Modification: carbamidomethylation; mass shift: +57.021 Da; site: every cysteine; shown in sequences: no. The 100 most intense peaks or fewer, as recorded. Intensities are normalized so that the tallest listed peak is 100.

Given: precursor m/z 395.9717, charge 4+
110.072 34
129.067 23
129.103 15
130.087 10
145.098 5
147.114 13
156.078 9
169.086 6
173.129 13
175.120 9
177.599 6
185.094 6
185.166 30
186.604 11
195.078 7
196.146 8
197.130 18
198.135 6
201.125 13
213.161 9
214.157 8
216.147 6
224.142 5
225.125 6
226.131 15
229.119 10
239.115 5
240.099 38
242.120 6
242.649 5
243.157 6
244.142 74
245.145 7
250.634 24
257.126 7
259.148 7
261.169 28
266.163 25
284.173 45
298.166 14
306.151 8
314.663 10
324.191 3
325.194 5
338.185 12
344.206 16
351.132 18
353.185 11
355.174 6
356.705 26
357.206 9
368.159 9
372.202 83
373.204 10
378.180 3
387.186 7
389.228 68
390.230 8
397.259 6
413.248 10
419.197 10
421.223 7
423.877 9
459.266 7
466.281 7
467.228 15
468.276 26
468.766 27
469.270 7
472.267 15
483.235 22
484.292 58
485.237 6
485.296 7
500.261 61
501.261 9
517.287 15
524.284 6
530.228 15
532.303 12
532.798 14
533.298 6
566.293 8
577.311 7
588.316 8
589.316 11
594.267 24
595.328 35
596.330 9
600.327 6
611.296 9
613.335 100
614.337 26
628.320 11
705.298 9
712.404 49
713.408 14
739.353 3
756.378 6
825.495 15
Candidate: RSQQQQLVESLHK (99%)
PTMs: none | Formula: C66H113N23O22 | Monoisotopic mass: 1579.8431 Da | Mass error: +9.2 ppm | Cleavages seen: 10 of 12 | Source protein: Nucleoporin p54 (NUP54, Q7Z3B4) | Location: 203-215 | Organism: Homo sapiens | Precursor neutral mass: 1579.858 Da | Order taken from the database: R1-S2, S10-L11
Fragment annotation: Imm-H = 110.072; y1-H2O = 129.103; y1-NH3 = 130.087; y1 = 147.114; internal-SL-CO = 173.129; b3-H2O++ = 177.599; internal-LV-CO = 185.166; b3++ = 186.604; internal-SL = 201.125; internal-LV = 213.161; a2 = 216.147; b2-H2O = 226.131; internal-VE = 229.119; b4-NH3++ = 242.120; y4++ = 242.649; b2 = 244.142; b2 13C = 245.145; b4++ = 250.634; internal-QQ = 257.126; y2-H2O = 266.163; y2 = 284.173; y5-H2O++ = 298.166; b5-NH3++ = 306.151; b5++ = 314.663; internal-SLH = 338.185; a3 = 344.206; b3-NH3 = 355.174; y6++ = 356.705; y6++ 13C = 357.206; b3 = 372.202; b3 13C = 373.204; y7++ = 413.248; y4-H2O = 466.281; internal-ESLH = 467.228; y8-H2O++ = 468.276; y8-NH3++ = 468.766; y8-NH3++ 13C = 469.270; a4 = 472.267; b4-NH3 = 483.235; y4 = 484.292; y4 13C = 485.296; b4 = 500.261; b4 13C = 501.261; y9-H2O++ = 532.303; y9-NH3++ = 532.798; y9-NH3++ 13C = 533.298; y5-H2O = 595.328; y5-H2O 13C = 596.330; a5 = 600.327; b5-NH3 = 611.296; y5 = 613.335; y5 13C = 614.337; b5 = 628.320; y6 = 712.404; y6 13C = 713.408; b6-NH3 = 739.353; b6 = 756.378; y7 = 825.495

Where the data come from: The sample derives from Homo sapiens. The technique used to fragment the peptides was HCD.